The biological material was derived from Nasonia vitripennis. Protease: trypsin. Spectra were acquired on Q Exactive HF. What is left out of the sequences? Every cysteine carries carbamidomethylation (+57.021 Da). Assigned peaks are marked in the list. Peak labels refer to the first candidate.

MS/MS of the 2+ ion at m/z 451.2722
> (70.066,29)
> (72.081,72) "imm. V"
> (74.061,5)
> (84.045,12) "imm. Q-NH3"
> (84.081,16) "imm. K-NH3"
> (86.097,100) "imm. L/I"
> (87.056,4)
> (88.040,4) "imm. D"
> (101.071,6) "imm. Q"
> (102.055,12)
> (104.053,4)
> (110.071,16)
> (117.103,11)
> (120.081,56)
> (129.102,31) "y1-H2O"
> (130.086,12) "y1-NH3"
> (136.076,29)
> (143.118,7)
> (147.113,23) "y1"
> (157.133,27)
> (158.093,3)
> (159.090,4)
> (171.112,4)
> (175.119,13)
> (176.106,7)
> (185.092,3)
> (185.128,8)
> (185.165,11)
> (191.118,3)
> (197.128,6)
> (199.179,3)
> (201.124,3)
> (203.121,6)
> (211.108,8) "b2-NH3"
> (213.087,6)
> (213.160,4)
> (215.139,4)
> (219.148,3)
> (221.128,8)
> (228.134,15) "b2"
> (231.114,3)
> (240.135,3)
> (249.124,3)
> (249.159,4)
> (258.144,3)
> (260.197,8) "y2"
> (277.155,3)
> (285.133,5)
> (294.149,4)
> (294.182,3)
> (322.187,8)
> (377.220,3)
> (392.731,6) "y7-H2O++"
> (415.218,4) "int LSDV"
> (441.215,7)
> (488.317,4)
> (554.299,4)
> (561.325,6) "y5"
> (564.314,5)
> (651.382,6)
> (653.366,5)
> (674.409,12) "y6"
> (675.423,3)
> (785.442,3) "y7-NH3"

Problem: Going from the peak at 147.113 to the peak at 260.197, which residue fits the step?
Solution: The gap equals 113.084 and corresponds to leucine or isoleucine (L/I), which has a residue mass of 113.084.

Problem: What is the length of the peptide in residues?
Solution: Number of residues: 8.

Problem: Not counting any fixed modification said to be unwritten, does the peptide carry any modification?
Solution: None.

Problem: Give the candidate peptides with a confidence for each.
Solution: {"VQLSDVLK": 0.95}

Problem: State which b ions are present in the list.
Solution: b2.

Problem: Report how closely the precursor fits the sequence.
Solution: The calculated m/z comes out at 451.2713, for an error of +2.0 ppm.